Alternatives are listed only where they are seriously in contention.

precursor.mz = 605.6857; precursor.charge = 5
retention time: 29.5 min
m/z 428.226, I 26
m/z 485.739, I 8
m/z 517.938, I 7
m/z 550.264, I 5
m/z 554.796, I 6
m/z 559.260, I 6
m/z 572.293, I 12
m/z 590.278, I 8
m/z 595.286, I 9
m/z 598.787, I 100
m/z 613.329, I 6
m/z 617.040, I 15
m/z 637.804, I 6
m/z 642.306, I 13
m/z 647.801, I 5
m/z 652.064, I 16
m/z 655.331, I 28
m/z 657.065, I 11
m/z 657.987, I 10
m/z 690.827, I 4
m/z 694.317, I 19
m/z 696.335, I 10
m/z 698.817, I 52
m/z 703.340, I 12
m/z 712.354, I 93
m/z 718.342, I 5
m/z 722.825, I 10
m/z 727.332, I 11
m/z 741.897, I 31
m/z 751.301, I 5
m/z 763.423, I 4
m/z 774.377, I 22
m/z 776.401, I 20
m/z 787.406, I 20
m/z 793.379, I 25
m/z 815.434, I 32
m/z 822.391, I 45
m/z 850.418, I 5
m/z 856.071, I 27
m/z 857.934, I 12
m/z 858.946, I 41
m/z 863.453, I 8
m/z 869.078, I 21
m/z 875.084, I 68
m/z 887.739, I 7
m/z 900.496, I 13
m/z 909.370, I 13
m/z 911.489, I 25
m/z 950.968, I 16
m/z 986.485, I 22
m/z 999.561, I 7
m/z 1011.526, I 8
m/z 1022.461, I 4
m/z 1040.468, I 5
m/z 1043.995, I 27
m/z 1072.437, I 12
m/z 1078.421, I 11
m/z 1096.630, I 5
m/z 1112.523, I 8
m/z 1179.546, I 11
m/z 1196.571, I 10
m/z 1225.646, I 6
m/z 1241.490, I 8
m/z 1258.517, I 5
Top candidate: TNWGTSGPHDAGEYKNLPEDTEFFRR
Estimated confidence: 0.99
Competing matches: none
Mods: none; Calculated mass: 3023.3798 Da; Precursor mass error: +4.1 ppm; Explained intensity: 56%; Bond coverage: 17 of 25; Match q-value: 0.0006; Precursor neutral mass: 3023.392 Da; Order taken from the database: T1-W3, G12-E13, T21-R26
Assigned peaks: 428.23 [y6++], 485.74 [y7++], 550.26 [y8++], 1196.57 [y9], 598.79 [y9++], 655.33 [y10++], 712.35 [y11++], 776.40 [y12++], 517.94 [y12+++], 857.93 [y13++], 572.29 [y13+++], 950.97 [y15++], 986.49 [y16++], 657.99 [y16+++], 1044.00 [y17++], 696.34 [y17+++], 1112.52 [y18++], 774.38 [y19+++], 793.38 [y20+++], 822.39 [y21+++], 856.07 [y22+++], 875.08 [y23+++], 1179.55 [y9-NH3], 590.28 [y9-NH3++], 703.34 [y11-H2O++]

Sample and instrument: Taxonomy: Arabidopsis thaliana. Strep-Tactin XT affinity purification, SDS-PAGE, 6 gel slices per lane, in-gel trypsin digestion, nanoLC C18 100 min gradient, Q Exactive data-dependent MS/MS. Sample conditions: material: rosette leaf, StrepTactin affinity eluate. Proteins were cut into peptides with trypsin. Analysis was carried out on Q Exactive.